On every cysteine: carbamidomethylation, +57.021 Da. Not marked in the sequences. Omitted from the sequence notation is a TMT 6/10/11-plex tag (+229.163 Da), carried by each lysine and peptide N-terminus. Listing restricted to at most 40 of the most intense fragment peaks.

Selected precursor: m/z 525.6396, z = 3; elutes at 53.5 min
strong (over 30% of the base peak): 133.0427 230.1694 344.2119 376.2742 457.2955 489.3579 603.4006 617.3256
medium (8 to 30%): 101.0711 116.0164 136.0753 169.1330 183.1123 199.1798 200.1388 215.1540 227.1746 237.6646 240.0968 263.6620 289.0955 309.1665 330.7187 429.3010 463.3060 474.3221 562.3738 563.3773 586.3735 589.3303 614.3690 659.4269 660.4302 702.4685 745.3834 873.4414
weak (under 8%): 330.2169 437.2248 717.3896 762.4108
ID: NICQQVNIK
Estimated confidence: 0.99
Modified residues: only the fixed ones; Theoretical neutral mass: 1573.9016 Da; Matched intensity: 67%; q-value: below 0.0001; Source protein: Eukaryotic translation initiation factor 3 subunit A (Eif3a, P23116); Residues: 76-84; Species: Mus musculus
Fragment assignments: y1 376.2742, y2 489.3579, y3 603.4006, y4 702.4685, b1 344.2119, b2 457.2955, b3 617.3256, b4 745.3834, b5 873.4414, y3-17 586.3735, a2 429.3010, a3 589.3303, a4 717.3896, internal CQ 289.0955, Q immonium 101.0711, C(cam) immonium 133.0427, cleaved tag 230.1694

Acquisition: Organism(s): Mus musculus. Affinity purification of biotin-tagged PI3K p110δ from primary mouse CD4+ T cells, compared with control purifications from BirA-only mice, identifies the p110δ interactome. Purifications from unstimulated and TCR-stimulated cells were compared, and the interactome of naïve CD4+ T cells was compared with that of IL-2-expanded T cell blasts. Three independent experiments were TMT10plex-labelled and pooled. Conditions of this sample: material: CD4+ T cell blasts; extract: streptavidin affinity purification; mixed: p110δ-AviTag vs control pull-down, unstimulated vs TCR-stimulated. Proteins were subjected to digestion with trypsin. Measured on Q Exactive Plus (HCD).